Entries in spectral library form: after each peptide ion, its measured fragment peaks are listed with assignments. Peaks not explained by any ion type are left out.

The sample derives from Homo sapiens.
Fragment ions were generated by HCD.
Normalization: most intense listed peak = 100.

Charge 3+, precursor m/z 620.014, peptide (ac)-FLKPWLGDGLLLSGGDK
120.0819	18	imm F
129.1032	42	y1-H2O
147.1139	7	y1
199.1816	15	int LL-CO
227.1758	8	int LL
262.1416	7	y2
284.1394	7	int PW
317.1125	7	int SGGD
376.1852	34	y4
463.2171	78	y5
576.3027	89	y6
689.3860	100	y7
859.4932	30	y9
1038.5438	7	b9-H2O
1056.5582	29	b9
1169.6447	7	b10
Conf.: 0.99

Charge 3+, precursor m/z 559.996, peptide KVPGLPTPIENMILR
155.0819	31	int PG
171.1133	16	int GL
175.1195	42	y1
211.1443	13	b2-NH3
244.0933	11	int EN
268.1666	41	int PGL
288.2041	18	y2
401.2877	16	y3
466.2661	12	int PGLPT
467.3354	16	a5
478.3014	10	b5-NH3
493.2834	12	y8²⁺
495.3300	38	b5
532.3297	18	y4
646.3734	42	y5
675.4233	17	b7-H2O
693.4301	20	b7
757.3992	11	y6-H2O
758.3929	10	y6-NH3
775.4112	100	y6
888.4995	33	y7
985.5508	74	y8
Conf.: 0.99

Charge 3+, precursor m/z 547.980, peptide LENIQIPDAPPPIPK
129.1033	9	y1-H2O
200.1406	25	int NI-CO
213.0880	61	int PD
215.1399	8	a2
226.1561	7	y2-H2O
228.1345	7	int NI
242.1501	11	int IQ
243.1353	23	b2
244.0938	7	int EN
244.1665	51	y2
284.1251	29	int PDA
308.1968	8	int PPI
339.1670	11	b3-H2O
356.1924	27	int NIQ
357.1780	41	b3
405.2519	35	int PPPI
442.2668	31	a4
466.2663	33	y9²⁺
466.7712	38	y9²⁺ 13C
469.2785	7	int NIQI
470.2648	33	b4
551.3580	72	y5
580.3140	8	b5-H2O
581.2966	35	b5-NH3
598.3206	27	b5
648.4101	100	y6
694.3789	10	b6-NH3
711.4013	10	b6
719.4476	39	y7
834.4754	39	y8
931.5226	80	y9
Conf.: 0.99